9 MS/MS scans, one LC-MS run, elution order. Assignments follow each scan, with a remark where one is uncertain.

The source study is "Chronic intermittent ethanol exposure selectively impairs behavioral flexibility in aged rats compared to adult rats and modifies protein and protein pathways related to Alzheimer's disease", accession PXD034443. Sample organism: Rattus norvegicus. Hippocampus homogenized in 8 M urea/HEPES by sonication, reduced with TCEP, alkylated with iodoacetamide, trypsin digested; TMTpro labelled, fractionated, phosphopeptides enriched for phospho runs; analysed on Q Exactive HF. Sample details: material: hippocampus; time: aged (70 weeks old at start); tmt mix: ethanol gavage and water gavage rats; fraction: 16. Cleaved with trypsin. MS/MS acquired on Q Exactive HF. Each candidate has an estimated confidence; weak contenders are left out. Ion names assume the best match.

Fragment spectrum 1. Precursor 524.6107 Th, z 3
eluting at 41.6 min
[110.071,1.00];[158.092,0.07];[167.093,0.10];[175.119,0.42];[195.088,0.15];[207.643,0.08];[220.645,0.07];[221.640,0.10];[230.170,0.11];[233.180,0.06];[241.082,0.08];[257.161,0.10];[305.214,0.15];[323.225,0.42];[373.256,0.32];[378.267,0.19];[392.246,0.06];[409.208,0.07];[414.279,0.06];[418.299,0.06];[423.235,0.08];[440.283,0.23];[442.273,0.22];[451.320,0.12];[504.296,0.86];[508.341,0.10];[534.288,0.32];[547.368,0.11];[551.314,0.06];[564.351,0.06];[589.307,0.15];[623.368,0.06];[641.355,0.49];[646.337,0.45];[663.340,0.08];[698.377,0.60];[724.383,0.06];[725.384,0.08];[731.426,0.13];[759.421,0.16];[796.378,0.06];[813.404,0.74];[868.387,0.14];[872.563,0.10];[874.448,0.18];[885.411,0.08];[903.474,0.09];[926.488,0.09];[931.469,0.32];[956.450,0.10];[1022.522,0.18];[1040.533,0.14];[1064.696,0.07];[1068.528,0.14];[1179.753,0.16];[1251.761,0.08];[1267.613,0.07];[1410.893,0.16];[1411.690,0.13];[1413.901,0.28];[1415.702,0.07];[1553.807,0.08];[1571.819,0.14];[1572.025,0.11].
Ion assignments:
- y1+ +R, 175.119
- y3+ +VV, 373.256
- y4+ +M, 504.296
- y5+ +H, 641.355
- y6+ +G, 698.377
- y7+ +D, 813.404
- y8+ +L, 926.488
- b3+ +[TMTpro]-Q[Ammonia-loss]ET, 646.337
- b4+ +L, 759.421
- b5+ +D, 874.448
- b6+ +G, 931.469
- b7+ +H, 1068.528
- y1-NH3+, 158.092
- y2-NH3+, 257.161
- y7-NH3+, 796.378
- a4+, 731.426
- a6+, 903.474
- a7+, 1040.533
- precursor+, 1571.819
- int(GH-CO), 167.093
- int(GH), 195.088
- H immonium, 110.071
- cleaved tag, 305.214
Best candidate: [TMTpro]-Q[Ammonia-loss]ETLDGHMVVR
Conf.: 70%

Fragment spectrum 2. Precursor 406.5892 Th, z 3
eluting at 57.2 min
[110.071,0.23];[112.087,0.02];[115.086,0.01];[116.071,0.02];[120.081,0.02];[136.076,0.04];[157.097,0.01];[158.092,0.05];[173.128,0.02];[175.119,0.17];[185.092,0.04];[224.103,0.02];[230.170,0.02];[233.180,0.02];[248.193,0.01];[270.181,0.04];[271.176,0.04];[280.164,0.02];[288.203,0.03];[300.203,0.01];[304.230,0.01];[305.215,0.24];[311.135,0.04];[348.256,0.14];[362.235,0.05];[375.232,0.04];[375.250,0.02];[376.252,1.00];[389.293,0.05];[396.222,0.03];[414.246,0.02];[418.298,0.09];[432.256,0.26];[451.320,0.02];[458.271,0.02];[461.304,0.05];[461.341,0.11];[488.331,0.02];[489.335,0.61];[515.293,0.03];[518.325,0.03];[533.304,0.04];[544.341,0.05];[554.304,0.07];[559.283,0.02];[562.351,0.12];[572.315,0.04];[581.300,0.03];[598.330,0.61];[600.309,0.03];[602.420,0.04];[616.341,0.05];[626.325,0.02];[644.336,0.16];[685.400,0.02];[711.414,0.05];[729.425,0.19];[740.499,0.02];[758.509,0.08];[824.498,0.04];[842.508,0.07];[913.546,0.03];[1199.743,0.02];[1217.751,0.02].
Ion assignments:
- y1+ +R, 175.119
- y2+ +L, 288.203
- y3+ +S, 375.232
- y4+ +G, 432.256
- y5+ +T, 533.304
- y6+ +T[Dehydrated], 616.341
- y7+ +L, 729.425
- y8+ +L, 842.508
- b1+ +[TMTpro]-A, 376.252
- b2+ +L, 489.335
- b3+ +L, 602.420
- y1-NH3+, 158.092
- y2-NH3+, 271.176
- y4-H2O+, 414.246
- y5-H2O+, 515.293
- y6-H2O+, 598.330
- y7-H2O+, 711.414
- y8-H2O+, 824.498
- a1+, 348.256
- a2+, 461.341
- precursor+, 1217.751
- int(T[Dehydrated]T-CO), 157.097
- int(T[Dehydrated]T), 185.092
- R-NH3 immonium, 112.087
- cleaved tag, 305.215
Best candidate: [TMTpro]-ALLT[Dehydrated]TGSLR
Conf.: 85%
Chemical formula: C48[13C]7H97N13[15N]2O15; Calculated monoisotopic mass: 1216.7464 Da; Share of listed intensity explained: 71%; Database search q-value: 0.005; Species: Rattus norvegicus; Order not fixed by the main ion series: none

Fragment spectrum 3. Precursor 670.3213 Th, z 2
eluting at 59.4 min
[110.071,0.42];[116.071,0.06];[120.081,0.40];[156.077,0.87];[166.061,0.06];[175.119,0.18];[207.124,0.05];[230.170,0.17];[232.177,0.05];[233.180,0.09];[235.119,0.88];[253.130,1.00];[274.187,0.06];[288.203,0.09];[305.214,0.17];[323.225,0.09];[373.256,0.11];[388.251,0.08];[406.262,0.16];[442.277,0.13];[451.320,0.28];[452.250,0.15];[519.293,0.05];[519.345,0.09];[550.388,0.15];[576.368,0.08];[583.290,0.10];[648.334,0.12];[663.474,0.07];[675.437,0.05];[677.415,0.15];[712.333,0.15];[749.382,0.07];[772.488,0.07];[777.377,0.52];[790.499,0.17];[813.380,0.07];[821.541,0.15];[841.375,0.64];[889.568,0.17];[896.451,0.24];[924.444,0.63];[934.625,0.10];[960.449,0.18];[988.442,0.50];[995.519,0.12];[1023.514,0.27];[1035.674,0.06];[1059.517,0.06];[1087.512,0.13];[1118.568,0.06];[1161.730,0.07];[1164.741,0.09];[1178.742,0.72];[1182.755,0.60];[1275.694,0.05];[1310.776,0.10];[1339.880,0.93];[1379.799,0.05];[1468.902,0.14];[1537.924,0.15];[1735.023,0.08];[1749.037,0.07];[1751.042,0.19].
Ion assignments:
- y1+ +H, 156.077
- y2+ +P, 253.130
- b1+ +[TMTpro]-M[Oxidation], 452.250
- b2+ +M, 583.290
- b3+ +E, 712.333
- b4+ +E, 841.375
- b5+ +F, 988.442
- b6+ +V, 1087.512
- y2-H2O+, 235.119
- b2-CH4SO+, 519.293
- b3-CH4SO+, 648.334
- b4-CH4SO+, 777.377
- b5-CH4SO+, 924.444
- b6-CH4SO+, 1023.514
- a4+, 813.380
- a5+, 960.449
- a6+, 1059.517
- H immonium, 110.071
- F immonium, 120.081
- cleaved tag, 305.214
Best candidate: [TMTpro]-M[Oxidation]MEEFVPH
Conf.: 98%
Chemical formula: C53[13C]7H91N11[15N]2O17S2; Calculated monoisotopic mass: 1338.6273 Da; Share of listed intensity explained: 52%; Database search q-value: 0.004; Species: Rattus norvegicus; Order not fixed by the main ion series: none

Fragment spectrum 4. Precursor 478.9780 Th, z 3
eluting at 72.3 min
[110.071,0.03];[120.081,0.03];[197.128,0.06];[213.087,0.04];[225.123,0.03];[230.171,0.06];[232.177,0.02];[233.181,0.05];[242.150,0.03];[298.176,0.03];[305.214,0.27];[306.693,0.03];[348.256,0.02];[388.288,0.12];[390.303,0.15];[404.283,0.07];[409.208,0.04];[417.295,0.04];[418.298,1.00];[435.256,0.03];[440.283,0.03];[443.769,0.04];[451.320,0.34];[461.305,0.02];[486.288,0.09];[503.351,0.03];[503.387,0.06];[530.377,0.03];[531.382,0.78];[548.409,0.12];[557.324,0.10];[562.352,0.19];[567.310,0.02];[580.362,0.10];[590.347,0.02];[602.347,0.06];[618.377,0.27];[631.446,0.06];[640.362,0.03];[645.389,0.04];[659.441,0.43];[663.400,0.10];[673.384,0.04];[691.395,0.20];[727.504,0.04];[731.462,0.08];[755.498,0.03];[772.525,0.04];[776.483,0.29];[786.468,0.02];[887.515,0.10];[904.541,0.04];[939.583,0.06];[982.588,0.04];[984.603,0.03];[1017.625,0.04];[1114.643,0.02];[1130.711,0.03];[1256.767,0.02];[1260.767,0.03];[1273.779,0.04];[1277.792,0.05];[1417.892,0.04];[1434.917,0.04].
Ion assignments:
- y1+ +K[TMTpro], 451.320
- y2+ +E, 580.362
- y3+ +T[Dehydrated], 663.400
- y4+ +L, 776.483
- y5+ +Q, 904.541
- y6+ +L, 1017.625
- b1+ +[TMTpro]-L, 418.298
- b2+ +L, 531.382
- b3+ +Q, 659.441
- b4+ +L, 772.525
- b6+ +T[Dehydrated]E, 984.603
- y2-H2O+, 562.352
- y3-H2O+, 645.389
- y5-NH3+, 887.515
- y5-H2O++, 443.769
- b4-NH3+, 755.498
- a1+, 390.303
- a2+, 503.387
- a3+, 631.446
- precursor+, 1434.917
- int(LT[Dehydrated]), 197.128
- int(T[Dehydrated]E), 213.087
- int(LQ), 242.150
- cleaved tag, 305.214
Best candidate: [TMTpro]-LLQLT[Dehydrated]EK[TMTpro]
Conf.: 85%
Chemical formula: C54[13C]14H117N11[15N]4O17; Calculated monoisotopic mass: 1433.9103 Da; Share of listed intensity explained: 67%; Species: Rattus norvegicus; Order not fixed by the main ion series: none

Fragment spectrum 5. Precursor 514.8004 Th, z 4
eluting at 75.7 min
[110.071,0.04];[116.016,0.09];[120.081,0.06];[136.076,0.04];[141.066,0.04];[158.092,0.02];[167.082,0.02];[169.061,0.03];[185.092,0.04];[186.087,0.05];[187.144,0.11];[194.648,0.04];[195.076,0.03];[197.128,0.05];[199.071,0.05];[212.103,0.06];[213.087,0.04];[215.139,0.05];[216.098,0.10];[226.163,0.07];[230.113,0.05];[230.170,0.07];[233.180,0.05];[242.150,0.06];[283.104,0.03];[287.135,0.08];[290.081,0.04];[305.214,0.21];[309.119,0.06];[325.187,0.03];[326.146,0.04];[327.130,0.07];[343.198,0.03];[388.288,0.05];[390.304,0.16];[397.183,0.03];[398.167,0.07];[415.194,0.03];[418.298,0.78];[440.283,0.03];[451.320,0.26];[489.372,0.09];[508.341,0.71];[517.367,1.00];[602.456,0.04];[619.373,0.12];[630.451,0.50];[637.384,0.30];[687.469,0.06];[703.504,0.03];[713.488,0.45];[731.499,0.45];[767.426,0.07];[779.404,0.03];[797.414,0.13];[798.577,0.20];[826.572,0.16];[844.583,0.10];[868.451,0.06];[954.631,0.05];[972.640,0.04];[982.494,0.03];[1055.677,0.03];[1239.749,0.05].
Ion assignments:
- y1+ +K[TMTpro], 451.320
- y1++, 226.163
- y2+ +G, 508.341
- y3+ +E, 637.384
- y4+ +C[Carbamidomethyl], 797.414
- y5+ +A, 868.451
- y6+ +N, 982.494
- b1+ +[TMTpro]-L, 418.298
- b2+ +V, 517.367
- b3+ +L, 630.451
- b4+ +T, 731.499
- b5+ +L, 844.583
- b6+ +Q, 972.640
- y3-H2O+, 619.373
- y4-H2O+, 779.404
- b4-H2O+, 713.488
- b5-H2O+, 826.572
- b6-H2O+, 954.631
- b7-H2O+, 1055.677
- a1+, 390.304
- a2+, 489.372
- a3+, 602.456
- a4+, 703.504
- int(NA-CO), 158.092
- int(NA), 186.087
- int(LT-CO), 187.144
- int(LT-H2O), 197.128
- int(QT-H2O), 212.103
- int(LT), 215.139
- int(TN), 216.098
- int(QT), 230.113
- int(LQ), 242.150
- int(TNA), 287.135
- int(C[Carbamidomethyl]E), 290.081
- int(TLQ-H2O), 325.187
- int(TLQ), 343.198
- int(QTNA), 415.194
- cleaved tag, 305.214
Best candidate: [TMTpro]-LVLTLQTNAC[Carbamidomethyl]EGK[TMTpro] isolated at M+1
Conf.: 99%
Chemical formula: C77[13C]14H157N19[15N]4O27S; Calculated monoisotopic mass: 2054.1691 Da; Share of listed intensity explained: 82%; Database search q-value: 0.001; Species: Rattus norvegicus; Order not fixed by the main ion series: none

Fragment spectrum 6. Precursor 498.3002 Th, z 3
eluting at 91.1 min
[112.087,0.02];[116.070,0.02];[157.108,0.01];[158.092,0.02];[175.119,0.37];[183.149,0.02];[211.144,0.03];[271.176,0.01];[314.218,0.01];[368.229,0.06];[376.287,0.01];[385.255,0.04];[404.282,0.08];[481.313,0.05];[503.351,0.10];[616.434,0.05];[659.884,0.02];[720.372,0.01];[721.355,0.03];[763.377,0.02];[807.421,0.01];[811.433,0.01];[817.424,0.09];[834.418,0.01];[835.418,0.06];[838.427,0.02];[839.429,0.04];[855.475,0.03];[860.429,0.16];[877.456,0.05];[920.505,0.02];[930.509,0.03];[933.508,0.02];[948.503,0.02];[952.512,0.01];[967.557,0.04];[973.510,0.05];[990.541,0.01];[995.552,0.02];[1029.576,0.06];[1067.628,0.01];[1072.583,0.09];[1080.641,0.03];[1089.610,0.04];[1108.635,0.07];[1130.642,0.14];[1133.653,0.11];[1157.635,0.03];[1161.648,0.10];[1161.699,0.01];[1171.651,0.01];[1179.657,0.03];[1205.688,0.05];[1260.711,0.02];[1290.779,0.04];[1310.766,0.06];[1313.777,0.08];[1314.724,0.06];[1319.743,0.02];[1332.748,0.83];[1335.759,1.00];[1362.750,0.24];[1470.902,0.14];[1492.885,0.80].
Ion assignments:
- y1+ +R, 175.119
- y3+ +PI, 385.255
- y7+, 877.456
- y8+ +L, 990.541
- y9+ +V, 1089.610
- b1+ +[TMTpro]-V, 404.282
- b2+ +V, 503.351
- b3+ +L, 616.434
- b6+ +PME[Cation:Na], 995.552
- b7+ +L, 1108.635
- b8+ +P, 1205.688
- y1-H2O+, 157.108
- y1-NH3+, 158.092
- y2-NH3+, 271.176
- y3-NH3+, 368.229
- y4-NH3+, 481.313
- y6-NH3+, 763.377
- y7-NH3+, 860.429
- y8-NH3+, 973.510
- y9-NH3+, 1072.583
- a1+, 376.287
- a6+, 967.557
- a7+, 1080.641
- precursor+, 1492.885
- R-NH3 immonium, 112.087
Best candidate: [TMTpro]-VVLPMELPIR plus a sodium ion in place of a proton (+21.982 Da), site not determined
Conf.: 90%

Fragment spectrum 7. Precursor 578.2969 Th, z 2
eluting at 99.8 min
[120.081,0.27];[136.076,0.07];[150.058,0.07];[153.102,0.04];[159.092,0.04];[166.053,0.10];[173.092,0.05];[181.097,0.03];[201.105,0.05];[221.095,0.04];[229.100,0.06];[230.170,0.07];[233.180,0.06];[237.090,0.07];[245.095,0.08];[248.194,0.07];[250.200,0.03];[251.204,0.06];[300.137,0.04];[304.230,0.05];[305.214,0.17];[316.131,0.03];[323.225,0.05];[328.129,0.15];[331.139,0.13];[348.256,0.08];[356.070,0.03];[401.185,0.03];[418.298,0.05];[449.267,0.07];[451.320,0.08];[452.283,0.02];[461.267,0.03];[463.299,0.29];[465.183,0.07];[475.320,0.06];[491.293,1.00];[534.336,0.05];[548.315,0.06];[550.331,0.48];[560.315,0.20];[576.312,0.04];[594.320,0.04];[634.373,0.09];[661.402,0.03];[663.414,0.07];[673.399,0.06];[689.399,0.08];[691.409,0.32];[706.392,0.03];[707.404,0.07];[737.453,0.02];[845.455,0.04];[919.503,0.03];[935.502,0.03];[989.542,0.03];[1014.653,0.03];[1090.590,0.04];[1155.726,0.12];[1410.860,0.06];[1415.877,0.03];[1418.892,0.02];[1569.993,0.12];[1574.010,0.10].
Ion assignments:
- y1+ +M, 150.058
- y2+ +A, 221.095
- y4+ +PM[Oxidation], 465.183
- b1+ +[TMTpro]-W, 491.293
- b3+ +SL, 691.409
- b5+ +PM[Oxidation], 935.502
- y4-CH4SO+, 401.185
- b2-H2O+, 560.315
- b3-H2O+, 673.399
- a1+, 463.299
- a2+, 550.331
- a3+, 663.414
- int(PM[Oxidation]), 245.095
- int(PM[Oxidation]A), 316.131
- W immonium, 159.092
- cleaved tag, 305.214
Best candidate: [TMTpro]-WSLPM[Oxidation]AM
Conf.: 50%
Next best: [TMTpro]-WSLPMAM[Oxidation] (35%)
Localization is not certain.
Species: Rattus norvegicus

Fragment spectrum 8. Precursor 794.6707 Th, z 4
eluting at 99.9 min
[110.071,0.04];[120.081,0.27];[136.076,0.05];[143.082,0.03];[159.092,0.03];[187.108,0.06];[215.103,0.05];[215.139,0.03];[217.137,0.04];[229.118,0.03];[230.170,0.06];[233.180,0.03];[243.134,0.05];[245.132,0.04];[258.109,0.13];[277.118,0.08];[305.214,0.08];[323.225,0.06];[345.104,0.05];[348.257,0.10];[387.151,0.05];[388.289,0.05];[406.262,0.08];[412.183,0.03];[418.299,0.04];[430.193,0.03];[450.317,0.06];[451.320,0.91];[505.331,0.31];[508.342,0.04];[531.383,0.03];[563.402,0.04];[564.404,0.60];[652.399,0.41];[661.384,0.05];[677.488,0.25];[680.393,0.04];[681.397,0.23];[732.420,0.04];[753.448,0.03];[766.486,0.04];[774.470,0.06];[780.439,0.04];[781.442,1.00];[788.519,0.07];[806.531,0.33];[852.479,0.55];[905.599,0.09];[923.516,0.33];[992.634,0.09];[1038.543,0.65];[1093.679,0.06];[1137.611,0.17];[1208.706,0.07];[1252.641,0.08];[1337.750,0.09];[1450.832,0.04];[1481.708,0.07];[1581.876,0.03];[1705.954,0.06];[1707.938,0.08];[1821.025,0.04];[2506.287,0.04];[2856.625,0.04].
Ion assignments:
- y1+ +K[TMTpro], 451.320
- y2+ +I, 564.404
- y3+ +L, 677.488
- y4+ +E, 806.531
- y5+ +V, 905.599
- y6+ +S, 992.634
- y7+ +T, 1093.679
- y8+ +D, 1208.706
- y9+ +E, 1337.750
- y10+ +L, 1450.832
- y11+ +M, 1581.876
- b1+ +[TMTpro]-T, 406.262
- b2+ +V, 505.331
- b3+ +F, 652.399
- b4+ +E, 781.442
- b5+ +A, 852.479
- b6+ +A, 923.516
- b7+ +D, 1038.543
- b8+ +V, 1137.611
- b9+ +D, 1252.641
- b12+ +GN[Deamidated]G, 1481.708
- y4-H2O+, 788.519
- a4+, 753.448
- int(AA), 143.082
- int(SV), 187.108
- int(DV), 215.103
- int(LE-CO), 215.139
- int(IM-CO), 217.137
- int(VE), 229.118
- int(LE), 243.134
- int(IM), 245.132
- int(AAD), 258.109
- int(FE), 277.118
- int(DGN[Deamidated]G), 345.104
- int(EAAD), 387.151
- F immonium, 120.081
- cleaved tag, 305.214
Best candidate: [TMTpro]-TVFEAADVDGN[Deamidated]GIMLEDTSVELIK[TMTpro]
Conf.: 90%
Chemical formula: C127[13C]14H229N27[15N]4O48S; Calculated monoisotopic mass: 3174.6503 Da; Share of listed intensity explained: 83%; Species: Rattus norvegicus; Order not fixed by the main ion series: G10-G12

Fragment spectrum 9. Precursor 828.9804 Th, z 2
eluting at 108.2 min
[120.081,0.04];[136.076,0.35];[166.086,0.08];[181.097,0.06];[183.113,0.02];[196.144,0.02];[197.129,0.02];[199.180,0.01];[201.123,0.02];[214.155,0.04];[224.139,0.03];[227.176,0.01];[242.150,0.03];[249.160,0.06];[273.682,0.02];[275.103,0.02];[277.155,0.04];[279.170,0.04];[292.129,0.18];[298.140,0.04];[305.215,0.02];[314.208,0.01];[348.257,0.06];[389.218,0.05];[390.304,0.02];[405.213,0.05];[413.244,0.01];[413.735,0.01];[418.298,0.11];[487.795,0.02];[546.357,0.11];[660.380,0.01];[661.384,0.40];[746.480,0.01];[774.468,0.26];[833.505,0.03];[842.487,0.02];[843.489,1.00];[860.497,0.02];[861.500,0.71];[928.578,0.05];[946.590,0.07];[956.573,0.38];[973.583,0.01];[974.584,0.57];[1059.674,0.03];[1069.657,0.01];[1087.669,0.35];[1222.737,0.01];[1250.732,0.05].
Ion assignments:
- y1+ +F, 166.086
- y2+ +L, 279.170
- b1+ +[TMTpro]-I, 418.298
- b2+ +Q, 546.357
- b3+ +D, 661.384
- b4+ +L, 774.468
- b5+ +S, 861.500
- b6+ +L, 974.584
- b7+ +L, 1087.669
- b8+ +Y, 1250.732
- y3-H2O+, 389.218
- b5-H2O+, 843.489
- b6-H2O+, 956.573
- b7-H2O+, 1069.657
- a1+, 390.304
- a5+, 833.505
- a6+, 946.590
- a7+, 1059.674
- a8+, 1222.737
- int(LS-H2O), 183.113
- int(LL-CO), 199.180
- int(LS), 201.123
- int(QL-CO), 214.155
- int(LL), 227.176
- int(QL), 242.150
- int(LY-CO), 249.160
- int(LY), 277.155
- int(YQ), 292.129
- int(LSL), 314.208
- int(LYQ), 405.213
- F immonium, 120.081
- Y immonium, 136.076
- cleaved tag, 305.215
Best candidate: [TMTpro]-IQDLSLLYQLF
Conf.: 99%
Chemical formula: C73[13C]7H126N14[15N]2O21; Calculated monoisotopic mass: 1655.9459 Da; Share of listed intensity explained: 92%; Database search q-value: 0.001; Species: Rattus norvegicus; Order not fixed by the main ion series: none